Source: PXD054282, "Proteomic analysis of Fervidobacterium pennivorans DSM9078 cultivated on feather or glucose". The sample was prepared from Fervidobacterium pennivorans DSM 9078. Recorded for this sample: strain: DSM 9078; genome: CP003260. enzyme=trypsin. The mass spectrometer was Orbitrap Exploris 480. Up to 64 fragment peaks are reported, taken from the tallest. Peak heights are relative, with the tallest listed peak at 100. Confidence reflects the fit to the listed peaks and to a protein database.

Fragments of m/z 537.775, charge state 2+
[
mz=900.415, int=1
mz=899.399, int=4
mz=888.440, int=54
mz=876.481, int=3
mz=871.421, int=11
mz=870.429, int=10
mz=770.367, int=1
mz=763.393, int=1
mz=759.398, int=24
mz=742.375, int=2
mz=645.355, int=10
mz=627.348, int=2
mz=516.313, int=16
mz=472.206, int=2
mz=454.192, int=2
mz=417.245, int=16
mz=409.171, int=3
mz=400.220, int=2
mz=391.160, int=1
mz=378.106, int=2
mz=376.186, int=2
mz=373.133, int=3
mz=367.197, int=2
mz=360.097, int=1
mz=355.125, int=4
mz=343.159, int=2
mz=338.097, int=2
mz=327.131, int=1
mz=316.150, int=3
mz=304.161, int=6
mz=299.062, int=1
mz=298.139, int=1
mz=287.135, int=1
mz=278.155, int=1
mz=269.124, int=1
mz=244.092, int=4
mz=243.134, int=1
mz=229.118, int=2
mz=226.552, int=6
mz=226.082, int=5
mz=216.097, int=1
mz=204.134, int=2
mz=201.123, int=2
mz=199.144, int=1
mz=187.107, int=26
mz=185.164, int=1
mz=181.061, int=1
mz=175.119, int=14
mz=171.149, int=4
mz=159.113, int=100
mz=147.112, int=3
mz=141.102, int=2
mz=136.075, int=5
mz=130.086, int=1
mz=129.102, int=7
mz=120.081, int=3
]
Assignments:
175.119  y(1) +R
304.161  y(2) +E
417.245  y(3) +L
516.313  y(4) +V
645.355  y(5) +E
759.398  y(6) +N
888.440  y(7) +E
187.107  b(2) +SV
316.150  b(3) +E
287.135  y(2)-17
400.220  y(3)-17
627.348  y(5)-18
742.375  y(6)-17
870.429  y(7)-18
871.421  y(7)-17
298.139  b(3)-18
159.113  a(2)
201.123  internal VE-28
216.097  internal EN-28
226.082  internal EN-18
229.118  internal VE
243.134  internal LE
244.092  internal EN
343.159  internal VEN
355.125  internal ENE-18
373.133  internal ENE
472.206  internal VENE
First choice: SVENEVLER [secure]
Chemical formula: C44H75N13O18
Matched intensity: 83%
Bonds covered: 7 of 8
Protein match: Mismatch repair ATPase (MutS family) (Ferpe_0544, H9UAY9)
Species: Fervidobacterium pennivorans
Measured neutral mass: 1073.535 Da